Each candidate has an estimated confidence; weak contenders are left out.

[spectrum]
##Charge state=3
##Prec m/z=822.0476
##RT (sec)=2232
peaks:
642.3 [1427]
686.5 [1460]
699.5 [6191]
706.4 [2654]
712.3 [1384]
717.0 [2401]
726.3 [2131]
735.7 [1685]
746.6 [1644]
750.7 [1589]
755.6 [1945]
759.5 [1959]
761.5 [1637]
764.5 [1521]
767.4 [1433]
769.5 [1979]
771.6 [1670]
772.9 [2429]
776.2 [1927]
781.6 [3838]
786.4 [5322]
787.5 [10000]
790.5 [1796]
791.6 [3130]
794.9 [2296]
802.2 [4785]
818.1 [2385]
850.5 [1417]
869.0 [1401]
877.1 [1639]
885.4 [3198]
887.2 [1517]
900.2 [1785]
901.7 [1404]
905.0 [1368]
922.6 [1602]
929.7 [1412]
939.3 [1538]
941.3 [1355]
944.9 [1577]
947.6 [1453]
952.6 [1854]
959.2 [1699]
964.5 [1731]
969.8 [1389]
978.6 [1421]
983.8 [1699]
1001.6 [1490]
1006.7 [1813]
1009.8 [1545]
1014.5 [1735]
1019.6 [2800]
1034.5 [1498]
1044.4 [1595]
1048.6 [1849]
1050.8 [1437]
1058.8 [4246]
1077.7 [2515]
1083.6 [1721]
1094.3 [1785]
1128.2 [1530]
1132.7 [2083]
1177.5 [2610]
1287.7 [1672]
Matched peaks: 699.5 y6; 786.4 y7 +S; 1014.5 y9 +EV; 1287.7 y12 +GSE; 642.3 b6; 1048.6 b9 +ENY; 1177.5 b10 +E; 1044.4 b19^2; 790.5 y14^2 or b14^2; 885.4 b8 or y8
Peptide call: TGQRAQENYEGSEEVSPPQTKE
Confidence: high
Alternative assignments: none close
Modifications: none; Error: +2.4 ppm; Share of listed intensity explained: 20%; Backbone bonds with an ion: 7 of 21; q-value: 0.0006; Species: Pogona vitticeps; Observed mass: 2463.121 Da; Order taken from the database: T1-Q6, E7-Y9, G11-E13, E14-V15, P17-Q19, T20-E22

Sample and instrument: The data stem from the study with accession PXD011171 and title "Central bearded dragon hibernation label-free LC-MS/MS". The specimen is from Pogona vitticeps. The peptides come from proteins digested with trypsin. The mass spectrometer was Orbitrap Fusion Lumos. Fragments were measured at unit resolution, so match them within 0.5 m/z.